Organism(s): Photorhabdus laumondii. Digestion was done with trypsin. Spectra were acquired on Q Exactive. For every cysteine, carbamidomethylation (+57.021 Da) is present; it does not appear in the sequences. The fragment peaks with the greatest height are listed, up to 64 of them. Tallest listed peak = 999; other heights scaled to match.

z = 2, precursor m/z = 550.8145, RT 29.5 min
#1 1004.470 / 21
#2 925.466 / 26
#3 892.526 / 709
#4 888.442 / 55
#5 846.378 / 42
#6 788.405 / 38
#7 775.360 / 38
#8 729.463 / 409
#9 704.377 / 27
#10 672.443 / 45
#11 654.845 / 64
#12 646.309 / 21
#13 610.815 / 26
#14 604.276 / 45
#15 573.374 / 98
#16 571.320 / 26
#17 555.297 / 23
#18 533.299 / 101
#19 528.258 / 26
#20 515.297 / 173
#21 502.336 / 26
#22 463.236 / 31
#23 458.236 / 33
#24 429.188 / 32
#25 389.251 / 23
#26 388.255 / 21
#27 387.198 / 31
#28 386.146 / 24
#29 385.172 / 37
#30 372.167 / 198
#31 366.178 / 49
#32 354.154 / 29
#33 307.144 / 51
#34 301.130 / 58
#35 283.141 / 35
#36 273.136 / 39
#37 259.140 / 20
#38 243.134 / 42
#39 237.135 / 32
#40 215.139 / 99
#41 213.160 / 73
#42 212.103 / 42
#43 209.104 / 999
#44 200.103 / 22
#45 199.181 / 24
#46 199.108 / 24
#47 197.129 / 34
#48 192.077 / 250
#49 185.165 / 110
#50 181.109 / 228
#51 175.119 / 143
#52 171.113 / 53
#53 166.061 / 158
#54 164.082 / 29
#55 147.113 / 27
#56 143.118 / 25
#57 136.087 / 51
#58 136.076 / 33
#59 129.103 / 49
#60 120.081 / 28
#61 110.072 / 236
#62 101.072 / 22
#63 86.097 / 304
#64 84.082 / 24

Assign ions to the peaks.
Imm-L/I 86.097
Imm-H 110.072
Imm-Y 136.076
VA-CO internal 143.118
VA internal 171.113
y1 175.119
a2 181.109
LT-H2O internal 197.129
b2 209.104
LT internal 215.139
y2-NH3 259.140
HY-CO internal 273.136
HY internal 301.130
b3-H2O 354.154
b3 372.167
y3 389.251
b4 429.188
y4 502.336
y9(2+) 515.297
b5 528.258
y5 573.374
y6 672.443
y7 729.463
y8 892.526

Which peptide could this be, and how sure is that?
AHYGVALLTR, high, 99%

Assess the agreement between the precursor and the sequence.
Theory gives m/z 550.8142; the error is then +0.6 ppm.